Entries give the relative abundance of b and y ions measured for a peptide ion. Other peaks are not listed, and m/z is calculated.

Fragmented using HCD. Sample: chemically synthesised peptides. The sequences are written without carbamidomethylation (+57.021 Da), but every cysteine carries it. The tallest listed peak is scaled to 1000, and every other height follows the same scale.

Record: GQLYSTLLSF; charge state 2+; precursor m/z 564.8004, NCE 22
> mz[963.515]=180 b9
> mz[876.483]=290 b8
> mz[830.429]=90 y7
> mz[763.398]=290 b7
> mz[667.366]=120 y6
> mz[462.235]=100 b4
> mz[366.202]=100 y3
> mz[299.171]=260 b3
> mz[253.118]=860 y2
> mz[186.087]=240 b2
> mz[166.086]=1000 y1

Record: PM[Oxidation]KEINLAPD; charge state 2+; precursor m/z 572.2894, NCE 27
> mz[913.481]=320 b8
> mz[842.444]=30 b7
> mz[729.360]=10 b6
> mz[615.317]=20 b5
> mz[505.771]=10 b9++
> mz[502.233]=10 b4
> mz[457.244]=70 b8++
> mz[421.726]=10 b7++
> mz[373.190]=30 b3
> mz[302.135]=60 y3
> mz[245.095]=20 b2
> mz[231.098]=1000 y2

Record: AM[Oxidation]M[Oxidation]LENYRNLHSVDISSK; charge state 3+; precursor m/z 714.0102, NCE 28
> mz[961.475]=1000 y16++
> mz[887.958]=778 y15++
> mz[872.447]=444 y8
> mz[853.885]=333 b14++
> mz[831.416]=667 y14++
> mz[766.894]=444 y13++
> mz[735.388]=667 y7
> mz[709.873]=111 y12++
> mz[703.321]=333 b11++
> mz[628.341]=222 y11++
> mz[578.250]=111 b9++
> mz[549.288]=222 y5
> mz[436.727]=222 y8++
> mz[434.261]=667 y4
> mz[366.115]=333 b3
> mz[321.177]=333 y3
> mz[234.145]=333 y2
> mz[219.080]=556 b2
> mz[147.113]=333 y1

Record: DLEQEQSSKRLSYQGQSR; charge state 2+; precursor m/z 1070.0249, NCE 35
> mz[1012.511]=1000 y17++
> mz[938.469]=286 y8
> mz[891.448]=428 y15++
> mz[825.385]=286 y7
> mz[762.898]=428 y13++
> mz[229.118]=286 b2
> mz[175.119]=428 y1

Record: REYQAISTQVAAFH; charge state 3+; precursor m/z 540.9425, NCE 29
> mz[1077.532]=80 b9
> mz[973.510]=20 y9
> mz[949.474]=40 b8
> mz[860.426]=240 y8
> mz[848.426]=100 b7
> mz[773.394]=100 y7
> mz[761.394]=340 b6
> mz[672.346]=100 y6
> mz[648.310]=1000 b5
> mz[624.323]=20 b11++
> mz[588.804]=30 b10++
> mz[577.273]=280 b4
> mz[544.288]=290 y5
> mz[487.259]=20 y9++
> mz[449.214]=50 b3
> mz[445.219]=330 y4
> mz[424.717]=110 b7++
> mz[387.201]=20 y7++
> mz[381.201]=60 b6++
> mz[374.182]=150 y3
> mz[336.677]=10 y6++
> mz[324.659]=130 b5++
> mz[303.145]=190 y2
> mz[289.140]=190 b4++
> mz[286.151]=10 b2
> mz[156.077]=390 y1

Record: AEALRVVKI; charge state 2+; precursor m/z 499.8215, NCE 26
> mz[927.599]=30 y8
> mz[867.541]=240 b8
> mz[798.556]=380 y7
> mz[739.446]=1000 b7
> mz[727.519]=100 y6
> mz[640.378]=140 b6
> mz[614.435]=60 y5
> mz[541.309]=60 b5
> mz[464.303]=80 y8++
> mz[434.274]=140 b8++
> mz[399.782]=190 y7++
> mz[370.227]=30 b7++
> mz[359.265]=30 y3
> mz[320.692]=50 b6++
> mz[272.124]=60 b3
> mz[260.197]=430 y2
> mz[201.087]=320 b2
> mz[132.102]=150 y1

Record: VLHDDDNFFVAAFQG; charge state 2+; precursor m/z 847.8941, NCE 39
> mz[1344.622]=20 b12
> mz[1273.585]=30 b11
> mz[1202.548]=90 b10
> mz[1103.479]=540 b9
> mz[956.411]=1000 b8
> mz[809.342]=520 b7
> mz[695.299]=160 b6
> mz[580.273]=80 b5
> mz[552.243]=40 b9++
> mz[478.709]=80 b8++
> mz[465.246]=100 b4
> mz[351.166]=80 y3
> mz[350.219]=250 b3
> mz[213.160]=60 b2
> mz[204.098]=280 y2

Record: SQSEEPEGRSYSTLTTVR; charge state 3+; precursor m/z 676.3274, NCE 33
> mz[1027.542]=30 y9
> mz[940.510]=20 y8
> mz[906.442]=1000 y16++
> mz[862.926]=210 y15++
> mz[798.405]=250 y14++
> mz[777.446]=40 y7
> mz[733.884]=660 y13++
> mz[690.414]=20 y6
> mz[685.357]=20 y12++
> mz[620.836]=130 y11++
> mz[589.367]=20 y5
> mz[476.283]=40 y4
> mz[432.173]=10 b4
> mz[375.235]=10 y3
> mz[303.130]=40 b3
> mz[216.098]=230 b2
> mz[175.119]=60 y1

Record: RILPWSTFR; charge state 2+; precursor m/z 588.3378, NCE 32
> mz[1019.567]=609 y8
> mz[1001.557]=312 b8
> mz[906.483]=500 y7
> mz[854.488]=375 b7
> mz[793.399]=875 y6
> mz[753.441]=234 b6
> mz[696.346]=94 y5
> mz[666.409]=250 b5
> mz[510.267]=94 y4
> mz[480.329]=31 b4
> mz[453.745]=47 y7++
> mz[423.235]=62 y3
> mz[397.203]=156 y6++
> mz[383.277]=484 b3
> mz[333.708]=47 b5++
> mz[322.187]=109 y2
> mz[270.192]=141 b2
> mz[175.119]=1000 y1

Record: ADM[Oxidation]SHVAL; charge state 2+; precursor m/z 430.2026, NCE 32
> mz[788.361]=260 y7
> mz[728.303]=280 b7
> mz[673.334]=270 y6
> mz[657.266]=820 b6
> mz[558.198]=1000 b5
> mz[526.298]=270 y5
> mz[439.266]=210 y4
> mz[394.684]=50 y7++
> mz[337.171]=80 y6++
> mz[334.107]=140 b3
> mz[329.137]=190 b6++
> mz[279.602]=290 b5++
> mz[203.139]=620 y2
> mz[187.071]=510 b2
> mz[132.102]=1000 y1

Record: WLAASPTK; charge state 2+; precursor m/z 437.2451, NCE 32
> mz[687.404]=430 y7
> mz[574.320]=1000 y6
> mz[503.282]=190 y5
> mz[432.245]=210 y4
> mz[371.208]=30 b3
> mz[345.213]=570 y3
> mz[300.171]=120 b2
> mz[248.160]=60 y2
> mz[147.113]=90 y1

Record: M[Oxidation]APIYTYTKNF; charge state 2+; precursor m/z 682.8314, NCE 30
> mz[1217.620]=70 y10
> mz[1146.583]=770 y9
> mz[1049.530]=130 y8
> mz[936.446]=670 y7
> mz[773.383]=360 y6
> mz[693.328]=60 b6
> mz[672.335]=220 y5
> mz[609.314]=60 y10++
> mz[600.292]=60 b10++
> mz[592.280]=100 b5
> mz[573.795]=690 y9++
> mz[509.272]=230 y4
> mz[429.217]=190 b4
> mz[408.224]=300 y3
> mz[316.133]=110 b3
> mz[280.129]=220 y2
> mz[219.080]=1000 b2
> mz[166.086]=90 y1

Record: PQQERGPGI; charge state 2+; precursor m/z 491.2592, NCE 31
> mz[884.458]=560 y8
> mz[850.417]=40 b8
> mz[756.400]=1000 y7
> mz[696.342]=50 b6
> mz[639.321]=40 b5
> mz[628.341]=210 y6
> mz[499.299]=100 y5
> mz[442.733]=40 y8++
> mz[425.712]=50 b8++
> mz[397.201]=10 b7++
> mz[354.177]=60 b3
> mz[348.675]=30 b6++
> mz[343.198]=40 y4
> mz[320.164]=10 b5++
> mz[286.176]=60 y3
> mz[226.119]=380 b2
> mz[132.102]=30 y1

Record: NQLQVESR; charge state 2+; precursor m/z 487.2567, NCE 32
> mz[731.405]=1000 y6
> mz[618.321]=760 y5
> mz[490.262]=390 y4
> mz[484.251]=20 b4
> mz[391.194]=210 y3
> mz[356.193]=150 b3
> mz[262.151]=280 y2
> mz[243.109]=540 b2
> mz[175.119]=50 y1